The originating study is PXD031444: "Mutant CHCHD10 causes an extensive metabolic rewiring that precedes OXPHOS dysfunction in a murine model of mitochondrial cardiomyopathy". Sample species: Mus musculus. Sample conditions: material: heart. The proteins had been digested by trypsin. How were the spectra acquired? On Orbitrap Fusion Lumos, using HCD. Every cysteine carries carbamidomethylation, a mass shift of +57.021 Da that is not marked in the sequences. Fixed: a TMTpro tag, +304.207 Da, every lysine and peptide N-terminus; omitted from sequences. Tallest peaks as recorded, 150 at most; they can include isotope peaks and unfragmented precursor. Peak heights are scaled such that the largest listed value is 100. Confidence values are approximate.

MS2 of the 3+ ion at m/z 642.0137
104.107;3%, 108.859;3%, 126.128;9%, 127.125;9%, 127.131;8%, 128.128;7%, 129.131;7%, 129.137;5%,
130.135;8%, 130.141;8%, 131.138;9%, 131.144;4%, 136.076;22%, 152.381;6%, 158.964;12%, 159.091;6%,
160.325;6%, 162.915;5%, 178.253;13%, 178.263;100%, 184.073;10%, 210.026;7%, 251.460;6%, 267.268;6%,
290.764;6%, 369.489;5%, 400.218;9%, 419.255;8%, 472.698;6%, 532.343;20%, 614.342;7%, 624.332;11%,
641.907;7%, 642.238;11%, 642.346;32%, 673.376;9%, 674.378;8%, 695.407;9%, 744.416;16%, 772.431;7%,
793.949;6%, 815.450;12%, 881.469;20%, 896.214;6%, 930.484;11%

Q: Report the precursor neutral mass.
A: (m/z − 1.00728) × 3 = 1923.019 Da.

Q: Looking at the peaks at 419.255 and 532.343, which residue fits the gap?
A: The distance between the peaks is 113.088, which fits the residue mass of leucine or isoleucine (L/I), 113.084.

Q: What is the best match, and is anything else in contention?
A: NLYADIDAAWQALR (confidence 99%)

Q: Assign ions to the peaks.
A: 126.128 -> tag reporter, 127.125 -> tag reporter, 127.131 -> tag reporter, 128.128 -> tag reporter, 129.131 -> tag reporter, 129.137 -> tag reporter, 130.135 -> tag reporter, 130.141 -> tag reporter, 131.138 -> tag reporter, 131.144 -> tag reporter, 136.076 -> immonium Y, 159.091 -> immonium W, 419.255 -> b1, 532.343 -> b2, 673.376 -> y5, 674.378 -> y5 M+1, 695.407 -> b3, 744.416 -> y6, 815.450 -> y7, 881.469 -> b5, 930.484 -> y8

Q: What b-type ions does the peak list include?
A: b1, b2, b3 and b5.

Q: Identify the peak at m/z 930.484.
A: You are looking at y8 at m/z 930.484, which corresponds to the last 8 residues (DAAWQALR), charge 1+.